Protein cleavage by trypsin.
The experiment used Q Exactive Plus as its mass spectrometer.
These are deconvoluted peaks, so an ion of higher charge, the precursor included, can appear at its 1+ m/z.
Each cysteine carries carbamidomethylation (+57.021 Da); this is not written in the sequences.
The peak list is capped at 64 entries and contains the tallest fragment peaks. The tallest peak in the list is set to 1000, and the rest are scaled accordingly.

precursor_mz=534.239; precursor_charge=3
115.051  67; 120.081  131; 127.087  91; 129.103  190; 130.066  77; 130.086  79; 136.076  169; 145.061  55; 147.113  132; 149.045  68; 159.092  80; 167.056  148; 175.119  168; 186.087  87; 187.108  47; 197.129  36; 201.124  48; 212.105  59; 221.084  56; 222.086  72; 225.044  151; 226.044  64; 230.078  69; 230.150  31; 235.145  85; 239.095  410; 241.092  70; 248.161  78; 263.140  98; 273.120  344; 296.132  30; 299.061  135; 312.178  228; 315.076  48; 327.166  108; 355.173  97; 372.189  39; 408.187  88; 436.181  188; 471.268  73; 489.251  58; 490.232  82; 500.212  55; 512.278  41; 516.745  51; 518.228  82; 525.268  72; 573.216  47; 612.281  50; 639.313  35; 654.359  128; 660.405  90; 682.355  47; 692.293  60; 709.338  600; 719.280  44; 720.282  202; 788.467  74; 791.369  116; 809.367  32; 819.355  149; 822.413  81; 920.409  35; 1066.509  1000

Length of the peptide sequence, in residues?
15 amino acid residues.

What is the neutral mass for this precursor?
The value is 1599.695 Da, the product of (m/z − 1.00728) and 3.

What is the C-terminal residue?
R, that is, arginine.

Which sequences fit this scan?
GGDSDSLM[+15.9949]IPNADHR
Assignment confidence: 0.99

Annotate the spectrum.
ion	m/z
b(2)	115.051
y(1)	175.119
b(3)	230.078
y(2)	312.178
y(6)(2+)	355.173
y(5)	612.281
y(6)	709.338
y(7)	822.413

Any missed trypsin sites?
Count: 0.